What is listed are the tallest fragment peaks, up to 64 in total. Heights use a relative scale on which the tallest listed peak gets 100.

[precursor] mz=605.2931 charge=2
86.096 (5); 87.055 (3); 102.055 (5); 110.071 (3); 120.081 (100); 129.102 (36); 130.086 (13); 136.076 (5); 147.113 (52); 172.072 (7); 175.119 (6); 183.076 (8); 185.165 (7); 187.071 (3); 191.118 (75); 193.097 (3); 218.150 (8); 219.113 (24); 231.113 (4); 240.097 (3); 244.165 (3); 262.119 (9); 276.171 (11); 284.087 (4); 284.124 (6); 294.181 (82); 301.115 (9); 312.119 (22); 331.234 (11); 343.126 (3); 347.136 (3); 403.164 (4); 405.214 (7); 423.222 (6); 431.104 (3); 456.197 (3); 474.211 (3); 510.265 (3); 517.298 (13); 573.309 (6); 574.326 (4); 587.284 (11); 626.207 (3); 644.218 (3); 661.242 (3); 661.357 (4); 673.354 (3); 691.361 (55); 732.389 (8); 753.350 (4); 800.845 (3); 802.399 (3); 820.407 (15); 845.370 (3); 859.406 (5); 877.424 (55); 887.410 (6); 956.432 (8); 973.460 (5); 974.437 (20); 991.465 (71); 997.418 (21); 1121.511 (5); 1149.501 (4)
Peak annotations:
m/z 147.113: y1 +K
m/z 218.150: y2 +A
m/z 331.234: y3 +L
m/z 517.298: y5 +GE
m/z 691.361: y7 +SS
m/z 820.407: y8 +E
m/z 877.424: y9 +G
m/z 991.465: y10 +N
m/z 219.113: b2 +AF
m/z 129.102: y1-H2O
m/z 130.086: y1-NH3
m/z 673.354: y7-H2O
m/z 802.399: y8-H2O
m/z 973.460: y10-H2O
m/z 1121.511: y11-NH3
m/z 191.118: a2
m/z 172.072: int. NG
m/z 187.071: int. GE
m/z 262.119: int. FN
m/z 301.115: int. NGE
m/z 86.096: imm. L/I
m/z 87.055: imm. N
m/z 102.055: imm. E
m/z 120.081: imm. F
Possible identities:
* AFNGESSGELAK (almost certain)
Modified residues: none; Formula: C51H80N14O20; Error: +3.6 ppm; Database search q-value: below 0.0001; Protein match: Transmembrane protein (TGME49_247440, S8ERT0); Protein positions: 62-73; Stretches of unproven order: A1-F2, G8-E9

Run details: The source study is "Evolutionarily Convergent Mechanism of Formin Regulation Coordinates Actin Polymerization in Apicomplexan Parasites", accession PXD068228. Sampled organism(s): Toxoplasma gondii ME49. Bead-bound proteins boiled in reducing buffer, partly separated on 12% Bis-Tris gel, Coomassie-stained, excised, reduced, alkylated, trypsin-digested in gel; 2 h C18 nanoLC on Orbitrap Eclipse, data-dependent HCD MS2. Conditions of this sample: strain: ME49; extract: in-gel tryptic digest. The proteins were cleaved with trypsin. MS instrument: Orbitrap Eclipse.